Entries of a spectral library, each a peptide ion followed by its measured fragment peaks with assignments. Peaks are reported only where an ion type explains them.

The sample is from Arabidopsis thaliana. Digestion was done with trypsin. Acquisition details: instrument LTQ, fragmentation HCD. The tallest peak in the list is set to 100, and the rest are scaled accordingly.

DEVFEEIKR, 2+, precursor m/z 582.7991
102.055 / 14% [immonium E]
120.081 / 32% [immonium F]
175.119 / 35% [y1]
217.081 / 35% [a2]
245.076 / 100% [b2]
326.132 / 6% [b3-H2O]
344.144 / 19% [b3]
411.229 / 12% [y6 2+]
416.298 / 6% [y3]
460.764 / 13% [y7 2+]
545.341 / 14% [y4]
674.383 / 24% [y5]
821.450 / 51% [y6]
902.505 / 5% [y7-H2O]
903.497 / 5% [y7-NH3]
920.527 / 14% [y7]
Match confidence: confident

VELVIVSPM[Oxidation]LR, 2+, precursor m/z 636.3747
102.055 / 17% [immonium E]
104.053 / 6% [immonium M]
175.121 / 18% [y1]
201.123 / 30% [a2]
229.118 / 100% [b2]
342.202 / 75% [b3]
413.277 / 12% [a4]
441.268 / 27% [b4]
468.296 / 6% [y4-CH4SO]
532.293 / 11% [y4]
555.328 / 14% [y5-CH4SO]
602.290 / 10% [y5-NH3]
619.324 / 32% [y5]
654.394 / 22% [y6-CH4SO]
718.392 / 42% [y6]
767.479 / 33% [y7-CH4SO]
831.476 / 43% [y7]
866.550 / 11% [y8-CH4SO]
930.540 / 15% [y8]
1043.637 / 7% [y9]
Match confidence: confident